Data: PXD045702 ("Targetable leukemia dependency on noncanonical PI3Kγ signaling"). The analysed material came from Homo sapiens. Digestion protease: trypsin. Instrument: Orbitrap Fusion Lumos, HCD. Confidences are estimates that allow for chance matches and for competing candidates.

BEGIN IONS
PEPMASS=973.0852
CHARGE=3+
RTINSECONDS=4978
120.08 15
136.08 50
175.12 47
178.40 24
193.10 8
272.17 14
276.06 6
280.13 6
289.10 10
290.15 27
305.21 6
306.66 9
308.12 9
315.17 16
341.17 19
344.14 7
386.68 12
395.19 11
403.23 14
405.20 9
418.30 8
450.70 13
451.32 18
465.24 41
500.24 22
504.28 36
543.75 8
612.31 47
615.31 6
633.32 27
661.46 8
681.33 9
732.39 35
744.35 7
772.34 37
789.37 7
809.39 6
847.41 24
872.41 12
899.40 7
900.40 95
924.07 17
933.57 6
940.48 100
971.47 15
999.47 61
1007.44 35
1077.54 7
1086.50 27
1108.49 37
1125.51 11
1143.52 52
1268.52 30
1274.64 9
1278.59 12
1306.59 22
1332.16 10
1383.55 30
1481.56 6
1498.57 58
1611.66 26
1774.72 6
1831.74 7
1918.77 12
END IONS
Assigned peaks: [(175.12, "y1 +R"), (290.15, "y2 +D"), (403.23, "y3 +I"), (504.28, "y4 +T"), (633.32, "y5 +E"), (732.39, "y6 +V"), (847.41, "y7 +D"), (1007.44, "y8 +C[+57.0215]"), (1108.49, "y9 +T"), (1268.52, "y10 +C[+57.0215]"), (1383.55, "y11 +D"), (1498.57, "y12 +D"), (1611.66, "y13 +L"), (1774.72, "y14 +Y"), (1831.74, "y15 +G"), (1918.77, "y16 +S"), (465.24, "b1 +[+304.2071]-C[+57.0215]"), (612.31, "b2 +F"), (772.34, "b3 +C[+57.0215]"), (900.40, "b4 +Q"), (999.47, "b5 +V"), (1086.50, "b6 +S"), (1143.52, "b7 +G"), (1306.59, "b8 +Y"), (615.31, "y5-H2O"), (1481.56, "y12-NH3"), (1125.51, "b7-H2O"), (744.35, "a3"), (872.41, "a4"), (971.47, "a5"), (1278.59, "a8"), (276.06, "internal DC[+57.0215]"), (289.10, "internal C[+57.0215]Q"), (308.12, "internal SGY"), (344.14, "internal LDD"), (120.08, "imm(F)"), (136.08, "imm(Y)"), (305.21, "tag ion")]
Peptide call: [+304.2071]-C[+57.0215]FC[+57.0215]QVSGYLDDC[+57.0215]TC[+57.0215]DVETIDR (very strong)
Mods: a TMTpro tag on the N-terminus, carbamidomethylation on C1, carbamidomethylation on C3, carbamidomethylation on C12 and carbamidomethylation on C14
Elemental formula: C113[13C]7H186N30[15N]2O44S4
Precursor error: -0.7 ppm
Share of listed intensity explained: 72%
Organism: Homo sapiens
Observed mass: 2916.234 Da